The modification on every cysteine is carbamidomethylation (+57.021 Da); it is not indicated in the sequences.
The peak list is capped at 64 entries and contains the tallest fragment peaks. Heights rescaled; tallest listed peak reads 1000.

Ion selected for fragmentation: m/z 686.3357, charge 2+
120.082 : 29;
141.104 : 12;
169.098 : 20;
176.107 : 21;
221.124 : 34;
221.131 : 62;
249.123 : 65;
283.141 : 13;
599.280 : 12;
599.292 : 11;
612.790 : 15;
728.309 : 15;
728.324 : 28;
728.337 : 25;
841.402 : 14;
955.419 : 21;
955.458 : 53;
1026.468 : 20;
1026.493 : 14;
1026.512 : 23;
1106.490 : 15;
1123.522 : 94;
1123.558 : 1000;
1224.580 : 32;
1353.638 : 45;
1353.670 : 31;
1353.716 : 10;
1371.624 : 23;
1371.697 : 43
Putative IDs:
1) FTPANIESMFSK [99%]
Modifications: none
Formula: C62H94N14O19S
Mass error: +2.0 ppm
Cleavages seen: 7 of 11
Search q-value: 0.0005
Residues whose order the peaks leave open: S8-K12
Ions assigned: imm F (120.082) | internal-PA (169.098) | a2+ (221.131) | b2+ (249.123) | internal-PAN (283.141) | y5+ (599.280) | y11++ (612.790) | y6+ (728.324) | y7+ (841.402) | y8+ (955.458) | y9+ (1026.493) | y10-NH3+ (1106.490) | y10+ (1123.558) | y11+ (1224.580)

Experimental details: The biological material was derived from Gossypium hirsutum. Experimental condition: material: cottonseed meal protein isolate; treatment: gossypol removal (phosphoric acid in ethanol). Digestion of the proteins employed trypsin. Instrument: TripleTOF 6600.